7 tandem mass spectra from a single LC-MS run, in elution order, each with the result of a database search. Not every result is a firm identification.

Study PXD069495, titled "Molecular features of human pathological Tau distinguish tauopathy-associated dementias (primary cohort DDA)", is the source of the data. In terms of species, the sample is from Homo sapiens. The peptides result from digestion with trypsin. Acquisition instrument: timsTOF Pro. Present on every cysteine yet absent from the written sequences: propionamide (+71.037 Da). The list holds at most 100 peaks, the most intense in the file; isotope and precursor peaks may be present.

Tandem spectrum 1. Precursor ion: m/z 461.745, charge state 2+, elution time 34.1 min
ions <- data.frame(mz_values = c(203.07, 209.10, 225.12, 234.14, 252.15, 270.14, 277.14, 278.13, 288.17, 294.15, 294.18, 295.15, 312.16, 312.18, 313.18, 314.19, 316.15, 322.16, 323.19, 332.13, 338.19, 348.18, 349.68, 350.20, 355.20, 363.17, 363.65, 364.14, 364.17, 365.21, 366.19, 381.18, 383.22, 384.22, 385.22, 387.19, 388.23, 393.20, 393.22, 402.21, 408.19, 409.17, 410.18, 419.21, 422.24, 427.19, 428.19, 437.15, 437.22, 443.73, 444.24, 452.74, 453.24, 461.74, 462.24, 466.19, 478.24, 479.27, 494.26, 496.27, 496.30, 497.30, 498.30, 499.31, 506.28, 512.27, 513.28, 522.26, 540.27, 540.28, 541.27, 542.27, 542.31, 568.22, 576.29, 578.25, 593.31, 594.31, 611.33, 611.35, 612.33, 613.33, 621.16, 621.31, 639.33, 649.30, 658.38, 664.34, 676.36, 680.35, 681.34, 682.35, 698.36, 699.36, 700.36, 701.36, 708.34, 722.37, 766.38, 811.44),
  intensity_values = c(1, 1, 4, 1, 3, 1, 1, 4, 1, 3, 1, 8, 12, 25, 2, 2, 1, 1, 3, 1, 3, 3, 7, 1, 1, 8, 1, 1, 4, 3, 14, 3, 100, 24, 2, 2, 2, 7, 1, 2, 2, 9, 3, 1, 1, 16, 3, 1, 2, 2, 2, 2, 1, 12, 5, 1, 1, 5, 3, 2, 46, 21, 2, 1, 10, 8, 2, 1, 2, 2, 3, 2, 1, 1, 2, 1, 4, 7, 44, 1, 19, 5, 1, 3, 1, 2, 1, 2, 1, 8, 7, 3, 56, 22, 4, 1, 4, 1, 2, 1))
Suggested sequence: [-18.0106]-ELSDIAHR
ID confidence: 0.90
Alternative assignments: nothing close
PTMs: cyclisation to pyroglutamate on the N-terminus
Molecular formula: C39H63N13O13
Protein's organism: Homo sapiens
Order taken from the database: H7-R8
Peak assignments: 203.07: internal SD, 225.12: b2, 294.15: b3-H2O, 295.15: y2-NH3, 312.16: b3, 312.18: y2, 313.18: y2 13C, 316.15: internal LSD, 349.68: y6^2, 366.19: y3-NH3, 383.22: y3, 384.22: y3 13C, 387.19: internal SDIA, 409.17: b4-H2O, 410.18: b4-H2O 13C, 427.19: b4, 428.19: b4 13C, 437.22: internal DIAH, 452.74: parent-H2O^2, 453.24: parent-H2O^2 13C, 461.74: parent^2, 479.27: y4-NH3, 496.30: y4, 497.30: y4 13C, 512.27: a5, 513.28: a5 13C, 522.26: b5-H2O, 540.27: b5, 594.31: y5-NH3, 611.33: y5, 612.33: y5 13C, 613.33: y5 13C2, 680.35: y6-H2O, 681.34: y6-NH3, 698.36: y6, 699.36: y6 13C, 700.36: y6 13C2, 701.36: y6 13C3, 811.44: y7

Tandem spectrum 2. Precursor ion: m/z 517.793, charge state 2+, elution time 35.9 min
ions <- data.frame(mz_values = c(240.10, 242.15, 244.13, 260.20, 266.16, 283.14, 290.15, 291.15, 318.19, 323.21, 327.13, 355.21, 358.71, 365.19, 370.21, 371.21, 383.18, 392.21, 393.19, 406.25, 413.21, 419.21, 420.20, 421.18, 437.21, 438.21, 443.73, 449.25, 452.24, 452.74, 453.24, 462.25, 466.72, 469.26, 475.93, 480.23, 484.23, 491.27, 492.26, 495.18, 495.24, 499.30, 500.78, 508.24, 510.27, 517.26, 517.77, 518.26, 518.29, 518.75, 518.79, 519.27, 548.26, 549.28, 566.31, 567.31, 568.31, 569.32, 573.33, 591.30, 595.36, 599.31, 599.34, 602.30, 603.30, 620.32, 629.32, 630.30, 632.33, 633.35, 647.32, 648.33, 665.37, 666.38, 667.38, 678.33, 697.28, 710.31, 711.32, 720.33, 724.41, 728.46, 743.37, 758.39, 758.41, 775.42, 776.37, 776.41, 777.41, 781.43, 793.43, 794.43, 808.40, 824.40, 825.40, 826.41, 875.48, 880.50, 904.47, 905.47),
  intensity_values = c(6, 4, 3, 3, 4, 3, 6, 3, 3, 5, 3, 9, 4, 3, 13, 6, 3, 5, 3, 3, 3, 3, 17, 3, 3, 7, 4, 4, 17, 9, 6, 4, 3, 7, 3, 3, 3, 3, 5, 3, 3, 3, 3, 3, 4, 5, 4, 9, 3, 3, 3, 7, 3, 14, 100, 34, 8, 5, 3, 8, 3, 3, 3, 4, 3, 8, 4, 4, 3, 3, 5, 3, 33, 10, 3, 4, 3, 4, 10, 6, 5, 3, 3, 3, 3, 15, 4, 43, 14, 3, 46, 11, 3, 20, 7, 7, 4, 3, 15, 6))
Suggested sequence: LQQVPNAHK
ID confidence: 0.99
Alternative assignments: nothing close
PTMs: none
Molecular formula: C45H75N15O13
Protein's organism: Homo sapiens
Order taken from the database: L1-Q2, A7-K9
Peak assignments: 242.15: b2, 266.16: y2-H2O, 283.14: internal PNA, 355.21: y3, 370.21: b3, 371.21: b3 13C, 420.20: internal PNAH, 469.26: y4, 549.28: y5-NH3, 566.31: y5, 567.31: y5 13C, 568.31: y5 13C2, 569.32: y5 13C3, 665.37: y6, 666.38: y6 13C, 667.38: y6 13C2, 776.41: y7-NH3, 777.41: y7-NH3 13C, 793.43: y7, 794.43: y7 13C, 904.47: y8-NH3, 905.47: y8-NH3 13C

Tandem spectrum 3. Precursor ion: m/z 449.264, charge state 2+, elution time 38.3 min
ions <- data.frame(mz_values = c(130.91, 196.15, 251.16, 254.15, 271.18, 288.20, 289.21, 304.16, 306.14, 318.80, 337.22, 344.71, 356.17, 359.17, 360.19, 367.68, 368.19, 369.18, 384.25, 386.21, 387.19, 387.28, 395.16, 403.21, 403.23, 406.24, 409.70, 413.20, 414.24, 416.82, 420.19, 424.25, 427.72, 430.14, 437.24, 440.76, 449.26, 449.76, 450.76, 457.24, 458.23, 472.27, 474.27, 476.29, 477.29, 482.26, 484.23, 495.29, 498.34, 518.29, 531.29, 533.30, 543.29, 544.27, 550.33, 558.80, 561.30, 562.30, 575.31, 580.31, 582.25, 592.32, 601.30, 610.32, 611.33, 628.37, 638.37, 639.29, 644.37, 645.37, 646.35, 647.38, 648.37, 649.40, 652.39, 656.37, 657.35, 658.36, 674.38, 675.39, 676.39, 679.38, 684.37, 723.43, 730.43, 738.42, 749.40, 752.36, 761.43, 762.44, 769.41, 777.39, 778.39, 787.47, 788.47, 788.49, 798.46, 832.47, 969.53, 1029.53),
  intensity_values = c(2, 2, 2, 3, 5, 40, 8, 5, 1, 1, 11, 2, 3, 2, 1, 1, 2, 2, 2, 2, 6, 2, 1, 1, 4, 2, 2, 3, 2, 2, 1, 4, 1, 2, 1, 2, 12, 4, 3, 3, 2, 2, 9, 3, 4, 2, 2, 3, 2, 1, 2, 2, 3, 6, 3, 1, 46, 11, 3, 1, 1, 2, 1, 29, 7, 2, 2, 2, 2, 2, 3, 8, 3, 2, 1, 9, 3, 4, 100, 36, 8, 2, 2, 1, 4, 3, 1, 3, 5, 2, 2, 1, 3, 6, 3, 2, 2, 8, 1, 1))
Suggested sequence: unknown

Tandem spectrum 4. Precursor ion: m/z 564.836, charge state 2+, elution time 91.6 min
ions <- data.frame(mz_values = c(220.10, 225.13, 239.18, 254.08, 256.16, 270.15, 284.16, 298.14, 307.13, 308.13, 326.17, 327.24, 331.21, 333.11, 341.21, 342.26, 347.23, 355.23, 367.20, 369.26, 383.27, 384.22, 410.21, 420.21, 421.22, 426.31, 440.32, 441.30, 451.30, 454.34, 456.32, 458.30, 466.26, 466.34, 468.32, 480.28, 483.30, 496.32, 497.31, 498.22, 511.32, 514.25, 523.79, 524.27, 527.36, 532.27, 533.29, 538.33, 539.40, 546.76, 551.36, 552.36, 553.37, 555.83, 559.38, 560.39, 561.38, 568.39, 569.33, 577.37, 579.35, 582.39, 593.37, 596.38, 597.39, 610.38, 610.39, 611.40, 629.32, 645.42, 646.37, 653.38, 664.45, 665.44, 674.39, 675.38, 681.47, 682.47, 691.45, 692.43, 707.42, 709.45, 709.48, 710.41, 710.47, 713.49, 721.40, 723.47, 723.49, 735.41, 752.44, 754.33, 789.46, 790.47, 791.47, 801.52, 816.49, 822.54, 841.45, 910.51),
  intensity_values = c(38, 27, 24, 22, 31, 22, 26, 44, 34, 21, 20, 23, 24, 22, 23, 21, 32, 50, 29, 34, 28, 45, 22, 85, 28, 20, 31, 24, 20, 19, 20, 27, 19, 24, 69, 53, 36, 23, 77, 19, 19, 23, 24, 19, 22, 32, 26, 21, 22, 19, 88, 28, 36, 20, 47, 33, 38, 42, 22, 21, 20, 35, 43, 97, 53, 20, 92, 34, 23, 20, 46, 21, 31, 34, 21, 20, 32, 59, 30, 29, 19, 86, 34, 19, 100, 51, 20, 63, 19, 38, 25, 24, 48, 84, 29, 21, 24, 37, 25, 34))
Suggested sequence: VGVVQLLLSSN
ID confidence: 0.99
Alternative assignments: nothing close
PTMs: none
Molecular formula: C50H89N13O16
Protein's organism: Homo sapiens
Order taken from the database: V1-V3, S9-N11
Peak assignments: 256.16: b3, 307.13: y3, 327.24: a4, 355.23: b4, 420.21: y4, 421.22: y4 13C, 466.26: b5-NH3, 483.30: b5, 533.29: y5, 555.83: parent-H2O^2, 579.35: b6-NH3, 596.38: b6, 597.39: b6 13C, 646.37: y6, 691.45: b7-H2O, 692.43: b7-NH3, 709.45: b7, 822.54: b8

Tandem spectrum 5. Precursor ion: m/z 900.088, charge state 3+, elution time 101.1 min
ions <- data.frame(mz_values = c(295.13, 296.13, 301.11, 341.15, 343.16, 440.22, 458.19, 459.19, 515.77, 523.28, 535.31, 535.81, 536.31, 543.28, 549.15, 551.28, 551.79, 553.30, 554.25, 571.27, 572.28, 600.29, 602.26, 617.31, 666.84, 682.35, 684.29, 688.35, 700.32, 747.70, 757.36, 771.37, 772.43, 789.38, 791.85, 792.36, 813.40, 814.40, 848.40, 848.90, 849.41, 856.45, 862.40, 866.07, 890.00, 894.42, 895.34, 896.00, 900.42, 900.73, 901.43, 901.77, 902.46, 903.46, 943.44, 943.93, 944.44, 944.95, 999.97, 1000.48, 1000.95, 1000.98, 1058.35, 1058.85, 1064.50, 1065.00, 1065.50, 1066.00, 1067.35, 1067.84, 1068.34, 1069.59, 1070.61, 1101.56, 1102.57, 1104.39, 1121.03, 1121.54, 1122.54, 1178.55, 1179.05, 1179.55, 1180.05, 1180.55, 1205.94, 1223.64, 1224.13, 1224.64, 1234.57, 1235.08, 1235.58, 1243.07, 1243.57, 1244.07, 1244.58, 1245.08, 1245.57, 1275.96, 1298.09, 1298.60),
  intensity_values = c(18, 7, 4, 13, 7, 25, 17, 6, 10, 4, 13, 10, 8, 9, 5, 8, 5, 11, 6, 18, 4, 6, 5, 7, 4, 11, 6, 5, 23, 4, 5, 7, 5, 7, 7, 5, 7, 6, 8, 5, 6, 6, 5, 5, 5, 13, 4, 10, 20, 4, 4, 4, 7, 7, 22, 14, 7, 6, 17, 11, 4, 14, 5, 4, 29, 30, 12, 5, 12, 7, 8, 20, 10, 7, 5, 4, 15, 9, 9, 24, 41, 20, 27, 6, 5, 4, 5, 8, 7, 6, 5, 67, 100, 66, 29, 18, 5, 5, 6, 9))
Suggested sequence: NVEDIELW[+3.9949]LYEVEGHLASDDYGK
ID confidence: 0.40
Alternative assignments: something unlisted (0.60)
Peak assignments: 343.16: b3, 458.19: b4, 459.19: b4 13C, 543.28: a5, 554.25: b5-NH3, 571.27: b5, 572.28: b5 13C, 684.29: y6, 700.32: b6, 791.85: y14^2, 792.36: y14^2 13C, 813.40: b7, 814.40: b7 13C, 848.40: y15^2, 848.90: y15^2 13C, 894.42: parent-NH3^3, 943.44: y16^2, 943.93: y16^2 13C, 944.44: y16^2 13C2, 999.97: y17^2, 1064.50: y18^2, 1065.00: y18^2 13C, 1065.50: y18^2 13C2, 1066.00: y18^2 13C3, 1121.03: y19^2, 1121.54: y19^2 13C, 1178.55: y20^2, 1179.05: y20^2 13C, 1179.55: y20^2 13C2, 1180.05: y20^2 13C3, 1234.57: y21-NH3^2, 1235.08: y21-NH3^2 13C, 1235.58: y21-NH3^2 13C2, 1243.07: y21^2, 1243.57: y21^2 13C, 1244.07: y21^2 13C2, 1244.58: y21^2 13C3

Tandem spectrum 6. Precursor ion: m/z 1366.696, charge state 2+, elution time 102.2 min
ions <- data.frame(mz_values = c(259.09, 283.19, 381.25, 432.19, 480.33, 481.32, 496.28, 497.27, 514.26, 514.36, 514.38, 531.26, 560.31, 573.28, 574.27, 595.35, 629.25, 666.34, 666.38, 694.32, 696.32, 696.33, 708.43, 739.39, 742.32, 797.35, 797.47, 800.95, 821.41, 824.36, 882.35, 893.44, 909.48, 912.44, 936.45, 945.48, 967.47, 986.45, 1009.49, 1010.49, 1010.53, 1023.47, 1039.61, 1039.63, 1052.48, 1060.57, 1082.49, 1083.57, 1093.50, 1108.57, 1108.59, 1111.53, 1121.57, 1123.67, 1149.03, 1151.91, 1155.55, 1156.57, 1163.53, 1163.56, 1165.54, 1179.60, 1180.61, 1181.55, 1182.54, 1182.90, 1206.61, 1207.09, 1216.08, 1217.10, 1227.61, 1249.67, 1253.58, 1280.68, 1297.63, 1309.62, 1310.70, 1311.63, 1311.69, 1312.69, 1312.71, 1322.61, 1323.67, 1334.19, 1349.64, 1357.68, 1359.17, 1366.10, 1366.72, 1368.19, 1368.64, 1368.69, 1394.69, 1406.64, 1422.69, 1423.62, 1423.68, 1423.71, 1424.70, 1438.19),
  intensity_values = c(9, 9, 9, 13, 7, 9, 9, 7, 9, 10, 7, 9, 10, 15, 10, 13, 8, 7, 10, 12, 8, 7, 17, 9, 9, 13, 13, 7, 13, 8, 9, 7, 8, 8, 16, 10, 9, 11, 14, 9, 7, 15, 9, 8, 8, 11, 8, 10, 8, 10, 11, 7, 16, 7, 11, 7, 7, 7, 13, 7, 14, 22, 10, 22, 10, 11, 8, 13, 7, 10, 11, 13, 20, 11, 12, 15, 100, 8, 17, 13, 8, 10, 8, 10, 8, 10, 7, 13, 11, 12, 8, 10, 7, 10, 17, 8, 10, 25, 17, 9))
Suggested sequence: VAM[+15.9949]NVYELSSAAGLPCEIDPALVVAL
ID confidence: 0.90
Alternative assignments: nothing close
PTMs: oxidation on M3
Molecular formula: C121H198N28O39S2
Protein's organism: Homo sapiens
Order taken from the database: V1-N4, E7-L8, S10-A11, A12-G13, P15-C16, E17-I18, D19-A21, L22-L26
Peak assignments: 381.25: internal PALV, 432.19: b4, 514.36: y5, 531.26: b5, 694.32: b6, 797.47: y8, 936.45: b8, 1023.47: b9, 1039.61: y10, 1093.50: b10-NH3, 1163.53: b11-H2O, 1181.55: b11, 1309.62: b13, 1310.70: y12, 1311.69: y12 13C, 1312.69: y12 13C2, 1357.68: parent-H2O^2, 1394.69: a14, 1422.69: b14

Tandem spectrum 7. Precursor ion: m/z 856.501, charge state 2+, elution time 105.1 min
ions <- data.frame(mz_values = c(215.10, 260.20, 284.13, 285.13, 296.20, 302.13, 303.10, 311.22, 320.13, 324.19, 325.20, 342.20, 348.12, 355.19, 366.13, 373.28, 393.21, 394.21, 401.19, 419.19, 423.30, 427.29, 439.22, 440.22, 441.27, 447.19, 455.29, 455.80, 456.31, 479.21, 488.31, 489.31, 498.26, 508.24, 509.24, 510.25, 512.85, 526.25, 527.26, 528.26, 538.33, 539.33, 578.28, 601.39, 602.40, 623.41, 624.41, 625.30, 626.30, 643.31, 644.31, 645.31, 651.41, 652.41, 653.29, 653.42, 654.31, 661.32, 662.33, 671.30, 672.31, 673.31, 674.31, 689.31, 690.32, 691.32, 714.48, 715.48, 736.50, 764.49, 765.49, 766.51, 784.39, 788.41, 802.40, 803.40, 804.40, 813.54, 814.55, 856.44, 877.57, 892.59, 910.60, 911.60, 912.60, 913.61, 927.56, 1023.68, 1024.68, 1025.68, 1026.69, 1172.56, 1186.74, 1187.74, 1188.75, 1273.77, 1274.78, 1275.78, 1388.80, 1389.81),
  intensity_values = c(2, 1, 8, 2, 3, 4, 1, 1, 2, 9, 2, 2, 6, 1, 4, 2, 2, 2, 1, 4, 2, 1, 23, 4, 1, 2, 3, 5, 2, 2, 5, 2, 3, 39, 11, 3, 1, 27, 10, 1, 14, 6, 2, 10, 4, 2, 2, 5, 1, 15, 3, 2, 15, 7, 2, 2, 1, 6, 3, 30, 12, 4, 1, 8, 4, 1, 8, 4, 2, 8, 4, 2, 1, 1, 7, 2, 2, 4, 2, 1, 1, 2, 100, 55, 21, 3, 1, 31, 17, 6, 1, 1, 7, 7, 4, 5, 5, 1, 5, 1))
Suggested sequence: [-18.0106]-EIVDSYLPVILDIIK
ID confidence: 0.75
Alternative assignments: something unlisted (0.25)
Peak assignments: 215.10: internal VD, 284.13: internal VDS-H2O, 285.13: internal VDS-H2O 13C, 296.20: a3, 302.13: internal VDS, 324.19: b3, 325.20: b3 13C, 342.20: internal ILD, 348.12: internal DSY-H2O, 366.13: internal DSY, 373.28: y3, 439.22: b4, 440.22: b4 13C, 441.27: internal VILD, 455.29: internal ILDI, 455.80: y8^2, 456.31: y8^2 13C, 479.21: internal DSYL, 488.31: y4, 489.31: y4 13C, 498.26: a5, 508.24: b5-H2O, 509.24: b5-H2O 13C, 510.25: b5-H2O 13C2, 526.25: b5, 527.26: b5 13C, 538.33: internal PVILD, 539.33: internal PVILD 13C, 601.39: y5, 602.40: y5 13C, 651.41: internal PVILDI, 652.41: internal PVILDI 13C, 653.42: internal PVILDI 13C2, 661.32: a6, 662.33: a6 13C, 671.30: b6-H2O, 672.31: b6-H2O 13C, 673.31: b6-H2O 13C2, 674.31: b6-H2O 13C3, 689.31: b6, 690.32: b6 13C, 691.32: b6 13C2, 714.48: y6, 715.48: y6 13C, 784.39: b7-H2O, 802.40: b7, 803.40: b7 13C, 804.40: b7 13C2, 813.54: y7, 814.55: y7 13C, 892.59: y8-H2O, 910.60: y8, 911.60: y8 13C, 912.60: y8 13C2, 913.61: y8 13C3, 1023.68: y9, 1024.68: y9 13C, 1025.68: y9 13C2, 1026.69: y9 13C3, 1186.74: y10, 1187.74: y10 13C, 1188.75: y10 13C2, 1273.77: y11, 1274.78: y11 13C, 1275.78: y11 13C2, 1388.80: y12, 1389.81: y12 13C